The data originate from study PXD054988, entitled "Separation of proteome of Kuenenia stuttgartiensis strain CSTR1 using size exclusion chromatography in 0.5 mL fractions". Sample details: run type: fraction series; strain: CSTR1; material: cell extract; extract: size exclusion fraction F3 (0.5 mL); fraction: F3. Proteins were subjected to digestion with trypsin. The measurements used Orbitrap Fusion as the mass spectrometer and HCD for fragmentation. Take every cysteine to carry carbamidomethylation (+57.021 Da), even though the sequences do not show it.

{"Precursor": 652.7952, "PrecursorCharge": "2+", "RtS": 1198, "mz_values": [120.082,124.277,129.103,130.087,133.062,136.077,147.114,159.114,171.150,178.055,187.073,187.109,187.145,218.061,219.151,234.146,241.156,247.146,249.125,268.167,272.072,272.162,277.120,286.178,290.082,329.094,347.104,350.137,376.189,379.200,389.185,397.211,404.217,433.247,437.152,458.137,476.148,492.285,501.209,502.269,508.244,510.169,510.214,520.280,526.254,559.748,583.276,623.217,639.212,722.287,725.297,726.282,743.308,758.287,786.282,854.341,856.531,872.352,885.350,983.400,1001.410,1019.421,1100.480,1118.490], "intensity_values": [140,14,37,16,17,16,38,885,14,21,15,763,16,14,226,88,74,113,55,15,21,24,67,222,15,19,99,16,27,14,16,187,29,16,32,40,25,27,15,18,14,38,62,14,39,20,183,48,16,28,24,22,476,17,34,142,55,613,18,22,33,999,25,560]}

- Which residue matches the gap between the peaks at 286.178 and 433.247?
  The residue matching the gap of 147.069 is phenylalanine (F), residue mass 147.068.

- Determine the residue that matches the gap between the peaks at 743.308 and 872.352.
  The match is glutamate (E): gap 129.044, residue mass 129.043.

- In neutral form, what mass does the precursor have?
  1303.576 Da = 2 × (m/z − 1.00728).

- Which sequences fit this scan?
    SVVFECGEYSK: 0.99

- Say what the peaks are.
  120.08 [F immonium], 129.10 [y1-H2O], 130.09 [y1-NH3], 136.08 [Y immonium], 147.11 [y1], 159.11 [a2], 187.07 [int. GE], 187.11 [b2], 218.06 [int. CG], 219.15 [int. VF-CO], 234.15 [y2], 247.15 [int. VF], 249.13 [int. FE-CO], 268.17 [b3-H2O], 272.07 [int. EC-H2O], 277.12 [int. FE], 286.18 [b3], 290.08 [int. EC], 329.09 [int. ECG-H2O], 347.10 [int. ECG], 350.14 [int. GEY], 376.19 [int. VFE], 379.20 [y3-H2O], 397.21 [y3], 433.25 [b4], 437.15 [int. FEC], 476.15 [int. ECGE], 501.21 [y8-H2O++], 508.24 [y4-H2O], 510.17 [int. CGEY], 510.21 [y8++], 526.25 [y4], 559.75 [y9++], 583.28 [y5], 725.30 [y6-H2O], 726.28 [y6-NH3], 743.31 [y6], 854.34 [y7-H2O], 872.35 [y7], 1001.41 [y8-H2O], 1019.42 [y8], 1100.48 [y9-H2O], 1118.49 [y9]

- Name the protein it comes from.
  Uncharacterized protein (kuste3558, Q1Q2S9, Kuenenia stuttgartiensis), residues 197 to 207; number of other genes with the same peptide: 2.

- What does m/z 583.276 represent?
  m/z 583.276 corresponds to y5, i.e. the last 5 residues (GEYSK), charge 1+.

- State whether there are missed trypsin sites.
  Missed cleavages: none.